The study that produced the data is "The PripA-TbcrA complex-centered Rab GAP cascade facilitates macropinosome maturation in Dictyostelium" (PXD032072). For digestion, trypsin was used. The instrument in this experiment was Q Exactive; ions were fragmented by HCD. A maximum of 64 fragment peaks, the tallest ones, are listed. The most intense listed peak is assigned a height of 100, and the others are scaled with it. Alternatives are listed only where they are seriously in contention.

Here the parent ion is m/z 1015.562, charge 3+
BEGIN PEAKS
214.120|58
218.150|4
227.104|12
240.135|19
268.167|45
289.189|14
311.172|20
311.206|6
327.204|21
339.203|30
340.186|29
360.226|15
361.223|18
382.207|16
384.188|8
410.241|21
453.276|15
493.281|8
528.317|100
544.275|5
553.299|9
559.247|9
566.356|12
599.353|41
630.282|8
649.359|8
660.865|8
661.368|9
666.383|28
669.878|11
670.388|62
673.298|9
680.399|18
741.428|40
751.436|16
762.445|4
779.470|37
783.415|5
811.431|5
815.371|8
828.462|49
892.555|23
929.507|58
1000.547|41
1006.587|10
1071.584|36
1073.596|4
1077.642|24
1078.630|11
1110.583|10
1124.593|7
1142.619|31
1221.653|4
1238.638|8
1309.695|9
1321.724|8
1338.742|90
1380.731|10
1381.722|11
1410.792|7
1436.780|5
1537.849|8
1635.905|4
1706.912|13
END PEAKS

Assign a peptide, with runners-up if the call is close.
VNIPELLLNAGSSGAAGAAPVAAATSAAAPAAAAK
Confidence: 0.99

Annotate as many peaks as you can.
218.150 is y2, 289.189 is y3, 360.226 is y4, 528.317 is y6, 599.353 is y7, 670.388 is y8, 741.428 is y9, 828.462 is y10, 929.507 is y11, 1000.547 is y12, 1071.584 is y13, 1142.619 is y14, 1338.742 is y16, 669.878 is y16^2, 1537.849 is y19, 214.120 is b2, 327.204 is b3, 553.299 is b5, 666.383 is b6, 779.470 is b7, 892.555 is b8, 1006.587 is b9, 1077.642 is b10, 1436.780 is b15, 1706.912 is b19, 811.431 is y10-NH3, 1321.724 is y16-NH3, 660.865 is y16-H2O^2, 661.368 is y16-NH3^2, 649.359 is b6-NH3, 762.445 is b7-NH3, 227.104 is PE internal, 240.135 is AAP internal, 268.167 is APV internal, 311.172 is AAAP internal, 339.203 is AAPV internal, 340.186 is IPE internal, 382.207 is PAAAA internal, 410.241 is PVAAA internal, 453.276 is IPEL internal, 566.356 is PELLL internal, 680.399 is PELLLN internal

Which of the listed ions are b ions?
b2, b3, b5, b6, b7, b8, b9, b10, b15 and b19.